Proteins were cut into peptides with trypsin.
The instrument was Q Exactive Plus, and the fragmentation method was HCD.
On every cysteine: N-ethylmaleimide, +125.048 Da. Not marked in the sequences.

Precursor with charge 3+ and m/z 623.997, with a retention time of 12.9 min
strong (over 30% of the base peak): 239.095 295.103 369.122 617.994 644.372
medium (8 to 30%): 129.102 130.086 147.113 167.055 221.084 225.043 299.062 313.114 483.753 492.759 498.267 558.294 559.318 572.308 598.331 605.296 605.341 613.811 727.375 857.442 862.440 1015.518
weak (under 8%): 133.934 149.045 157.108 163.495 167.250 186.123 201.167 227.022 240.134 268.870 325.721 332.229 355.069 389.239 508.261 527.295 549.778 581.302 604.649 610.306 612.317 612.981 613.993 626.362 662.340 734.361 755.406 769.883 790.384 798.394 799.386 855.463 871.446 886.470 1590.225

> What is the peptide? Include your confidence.
RPSSVAEKENQPSGAGKK
Match confidence: 0.99

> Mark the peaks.
* 644.372 = y7
* 617.994 = precursor-18^3
* 862.440 = b17^2
* 727.375 = b7
* 129.102 = y1-18
* 492.759 = b9^2
* 598.331 = b6
* 857.442 = y17^2
* 1015.518 = y10
* 483.753 = b9-18^2
* 147.113 = y1
* 613.811 = b11^2
* 498.267 = internal-PSGAGK
* 605.296 = b11-17^2
* 572.308 = y11^2
* 130.086 = y1-17
* 886.470 = y9
* 581.302 = b6-17
* 755.406 = y8-17
* 769.883 = b15^2
* 549.778 = b10^2
* 626.362 = y7-18
* 186.123 = internal-GK
* 798.394 = b16^2
* 734.361 = b14^2
* 527.295 = b5
* 855.463 = b8
* 508.261 = y10^2
* 662.340 = b12^2
* 332.229 = y3